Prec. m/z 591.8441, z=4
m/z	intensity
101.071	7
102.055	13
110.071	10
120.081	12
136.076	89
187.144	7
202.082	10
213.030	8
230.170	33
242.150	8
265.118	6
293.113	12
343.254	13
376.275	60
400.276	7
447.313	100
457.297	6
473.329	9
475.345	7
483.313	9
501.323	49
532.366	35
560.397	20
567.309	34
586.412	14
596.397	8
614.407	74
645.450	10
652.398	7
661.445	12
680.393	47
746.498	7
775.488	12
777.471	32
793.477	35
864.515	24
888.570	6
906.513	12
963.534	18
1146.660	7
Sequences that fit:
1) (tmt)-IGTIYEGASNIQLNTIAK(tmt), 99%
Monoisotopic mass: 2363.3466 Da; Share of listed intensity explained: 71%; Bonds covered: 13 of 17; Species: Homo sapiens; Neutral mass: 2363.347 Da; Stretches of unproven order: A8-Q12
Peaks accounted for: 101.071 [immonium Q] | 102.055 [immonium E] | 136.076 [immonium Y] | 202.082 [internal SN] | 230.170 [whole tag] | 242.150 [internal IQ] | 265.118 [internal YE-CO] | 293.113 [internal YE] | 343.254 [b1+] | 376.275 [y1+] | 400.276 [b2+] | 447.313 [y2+] | 473.329 [a3+] | 483.313 [b3-H2O+] | 501.323 [b3+] | 560.397 [y3+] | 586.412 [a4+] | 596.397 [b4-H2O+] | 614.407 [b4+] | 661.445 [y4+] | 775.488 [y5+] | 777.471 [b5+] | 888.570 [y6+] | 906.513 [b6+] | 963.534 [b7+]

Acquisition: Sample species: Homo sapiens. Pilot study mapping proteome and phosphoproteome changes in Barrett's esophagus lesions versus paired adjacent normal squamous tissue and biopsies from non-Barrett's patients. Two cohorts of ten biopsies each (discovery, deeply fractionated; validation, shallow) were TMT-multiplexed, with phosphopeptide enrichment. The proteins were cleaved with trypsin. Measurements were performed with Q Exactive HF-X as the instrument. Charge deconvolution was applied to those fragments whose charge was readable.